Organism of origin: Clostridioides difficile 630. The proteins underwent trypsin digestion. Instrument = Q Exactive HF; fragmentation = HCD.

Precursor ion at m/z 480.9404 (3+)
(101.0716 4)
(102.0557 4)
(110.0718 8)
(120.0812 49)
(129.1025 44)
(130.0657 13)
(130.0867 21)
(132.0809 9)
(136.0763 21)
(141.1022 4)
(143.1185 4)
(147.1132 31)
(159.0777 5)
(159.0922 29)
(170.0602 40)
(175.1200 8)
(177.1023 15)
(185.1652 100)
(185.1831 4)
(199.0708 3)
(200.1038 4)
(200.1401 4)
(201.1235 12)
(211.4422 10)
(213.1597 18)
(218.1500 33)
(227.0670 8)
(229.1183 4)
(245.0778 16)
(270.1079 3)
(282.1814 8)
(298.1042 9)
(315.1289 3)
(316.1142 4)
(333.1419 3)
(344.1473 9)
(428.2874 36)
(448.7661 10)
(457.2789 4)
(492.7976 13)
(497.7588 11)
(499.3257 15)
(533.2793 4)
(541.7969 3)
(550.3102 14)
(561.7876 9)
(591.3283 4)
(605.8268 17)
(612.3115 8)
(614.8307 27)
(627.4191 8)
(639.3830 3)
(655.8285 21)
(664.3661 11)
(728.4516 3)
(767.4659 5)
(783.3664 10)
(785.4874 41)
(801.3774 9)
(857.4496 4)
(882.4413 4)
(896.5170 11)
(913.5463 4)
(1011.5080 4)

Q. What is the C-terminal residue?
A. K, that is, lysine.

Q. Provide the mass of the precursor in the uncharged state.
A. A neutral mass of 1439.799 Da follows from (m/z − 1.00728) × 3.

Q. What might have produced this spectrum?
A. LVEDAQGTKAPIAK - 0.99

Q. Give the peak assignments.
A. a2+ (185.17), y1-H2O+ (129.10), y8+ (785.49), y4+ (428.29), y2+ (218.15), y1+ (147.11), y12++ (614.83), y1-NH3+ (130.09), b2+ (213.16), y12-H2O++ (605.83), ED internal (245.08), y5+ (499.33), y11++ (550.31), y10++ (492.80), y2-NH3+ (201.12), y13++ (664.37), y9-NH3+ (896.52), y9-NH3++ (448.77), VED internal (344.15), EDA-H2O internal (298.10), ED-H2O internal (227.07), API internal (282.18), y6+ (627.42), GT internal (159.08), imm(Q) (101.07), y9++ (457.28), y2-H2O+ (200.14), y9+ (913.55), AQ internal (200.10), VE internal (229.12), imm(E) (102.06), EDA internal (316.11), DAQ internal (315.13), y11-NH3++ (541.80)